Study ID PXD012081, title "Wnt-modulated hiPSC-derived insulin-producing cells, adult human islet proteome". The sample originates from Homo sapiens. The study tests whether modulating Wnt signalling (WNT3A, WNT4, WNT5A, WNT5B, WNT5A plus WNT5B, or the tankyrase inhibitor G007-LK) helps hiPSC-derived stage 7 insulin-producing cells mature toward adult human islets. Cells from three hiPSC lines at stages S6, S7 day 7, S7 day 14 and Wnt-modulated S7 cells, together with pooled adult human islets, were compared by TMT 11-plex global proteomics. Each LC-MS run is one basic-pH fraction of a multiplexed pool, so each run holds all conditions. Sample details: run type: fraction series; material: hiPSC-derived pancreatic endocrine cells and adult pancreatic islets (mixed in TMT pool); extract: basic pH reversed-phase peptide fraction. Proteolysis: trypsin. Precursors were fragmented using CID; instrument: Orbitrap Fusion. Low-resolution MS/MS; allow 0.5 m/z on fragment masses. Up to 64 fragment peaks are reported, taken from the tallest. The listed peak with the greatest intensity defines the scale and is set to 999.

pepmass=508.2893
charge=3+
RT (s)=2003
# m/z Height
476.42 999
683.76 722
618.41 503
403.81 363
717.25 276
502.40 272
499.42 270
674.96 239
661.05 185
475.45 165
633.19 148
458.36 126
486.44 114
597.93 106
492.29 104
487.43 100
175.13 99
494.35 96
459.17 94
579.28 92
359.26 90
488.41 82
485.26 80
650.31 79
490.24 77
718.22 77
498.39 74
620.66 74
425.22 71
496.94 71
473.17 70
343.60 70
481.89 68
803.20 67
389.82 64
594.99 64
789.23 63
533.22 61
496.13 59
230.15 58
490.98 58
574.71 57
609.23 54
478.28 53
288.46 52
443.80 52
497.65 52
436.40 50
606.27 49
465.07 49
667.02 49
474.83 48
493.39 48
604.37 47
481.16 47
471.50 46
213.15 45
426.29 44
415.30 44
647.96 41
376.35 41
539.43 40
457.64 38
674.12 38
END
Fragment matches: {"175.13": "y1", "533.22": "y5", "717.25": "y7", "359.26": "y7++", "597.93": "y11++", "579.28": "b3", "650.31": "b4", "403.81": "b5++", "618.41": "b10++", "674.96": "b11++", "502.40": "prec-H2O+++", "718.22": "y7 iso1"}
Call: [TMT6plex]-VSYARPSSASIR [99%]
Mods: a TMT 6/10/11-plex tag on the N-terminus | Formula: C63[13C]4H112N19[15N]O20 | Intensity explained: 30% | Backbone bonds with an ion: 7 of 11 | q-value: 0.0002 | Residues the ladder does not order: S2-Y3, P6-S7, S8-S10